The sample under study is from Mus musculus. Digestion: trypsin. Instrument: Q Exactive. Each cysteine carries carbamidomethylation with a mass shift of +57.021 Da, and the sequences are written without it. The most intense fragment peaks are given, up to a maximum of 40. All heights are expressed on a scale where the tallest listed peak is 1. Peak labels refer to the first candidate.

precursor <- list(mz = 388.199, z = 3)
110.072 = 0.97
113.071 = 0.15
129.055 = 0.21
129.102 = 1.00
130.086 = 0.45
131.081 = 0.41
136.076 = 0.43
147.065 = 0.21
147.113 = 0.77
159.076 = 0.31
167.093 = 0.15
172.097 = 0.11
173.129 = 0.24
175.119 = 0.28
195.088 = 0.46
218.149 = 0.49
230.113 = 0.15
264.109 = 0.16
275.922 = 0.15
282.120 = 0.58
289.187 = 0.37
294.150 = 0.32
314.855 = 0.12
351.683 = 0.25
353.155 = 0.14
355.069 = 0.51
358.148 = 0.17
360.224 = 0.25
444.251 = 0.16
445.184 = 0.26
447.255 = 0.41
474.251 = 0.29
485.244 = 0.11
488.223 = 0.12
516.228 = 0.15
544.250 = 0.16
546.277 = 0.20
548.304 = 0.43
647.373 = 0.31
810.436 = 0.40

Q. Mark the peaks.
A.
147.113  y1
218.149  y2
289.187  y3
360.224  y4
447.255  y5
548.304  y6
647.373  y7
810.436  y8
474.251  y9²⁺
546.277  y11²⁺
159.076  b2
353.155  b4
129.102  y1-H2O
130.086  y1-NH3
131.081  a2
167.093  int GH-CO
195.088  int GH
230.113  int SAA
264.109  int SGH-H2O
282.120  int SGH
358.148  int GHY
445.184  int SGHY
110.072  Imm-H
136.076  Imm-Y

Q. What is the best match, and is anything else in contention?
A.
  ASGHYVTSAAAK [confident]

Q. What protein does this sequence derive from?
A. Cordon-bleu protein-like 1 (Cobll1, Q3UMF0), residues 957 to 968.

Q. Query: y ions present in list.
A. y1, y2, y3, y4, y5, y6, y7, y8, y9 and y11.

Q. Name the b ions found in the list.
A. b2 and b4.

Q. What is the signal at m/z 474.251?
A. The annotation at m/z 474.251 is y9²⁺, which stands for the last 9 residues (HYVTSAAAK), charge 2+.